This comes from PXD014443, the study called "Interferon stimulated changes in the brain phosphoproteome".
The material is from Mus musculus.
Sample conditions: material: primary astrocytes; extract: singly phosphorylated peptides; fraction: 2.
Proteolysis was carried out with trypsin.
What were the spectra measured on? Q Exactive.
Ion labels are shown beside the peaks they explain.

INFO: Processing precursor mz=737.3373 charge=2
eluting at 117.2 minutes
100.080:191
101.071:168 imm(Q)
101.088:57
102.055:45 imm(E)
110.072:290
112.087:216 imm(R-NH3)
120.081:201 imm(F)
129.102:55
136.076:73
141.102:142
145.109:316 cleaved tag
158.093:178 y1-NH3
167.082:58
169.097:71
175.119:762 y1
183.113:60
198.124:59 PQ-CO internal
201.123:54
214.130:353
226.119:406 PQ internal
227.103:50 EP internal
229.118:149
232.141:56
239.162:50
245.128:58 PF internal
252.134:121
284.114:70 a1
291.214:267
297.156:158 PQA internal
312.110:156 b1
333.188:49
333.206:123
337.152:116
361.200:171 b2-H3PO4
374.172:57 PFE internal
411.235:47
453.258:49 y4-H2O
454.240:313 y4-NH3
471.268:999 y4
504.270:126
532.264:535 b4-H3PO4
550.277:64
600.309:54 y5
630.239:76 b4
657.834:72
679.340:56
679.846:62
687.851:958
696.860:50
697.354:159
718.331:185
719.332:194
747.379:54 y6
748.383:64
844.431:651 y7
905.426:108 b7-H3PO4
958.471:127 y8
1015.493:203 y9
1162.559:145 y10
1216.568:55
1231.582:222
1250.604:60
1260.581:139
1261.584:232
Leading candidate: (itraq4)-S(ph)FGNPFEPQAR [99%]
Modified residues: an iTRAQ 4-plex tag on the N-terminus and phosphorylation on S1 | Calculated monoisotopic mass: 1472.6571 Da | Mass error: +2.0 ppm | Bond coverage: 8 of 10 | Source protein: Calcium/calmodulin-dependent protein kinase kinase 1 (Camkk1, Q8VBY2) | Order not shown by the fragments: P8-A10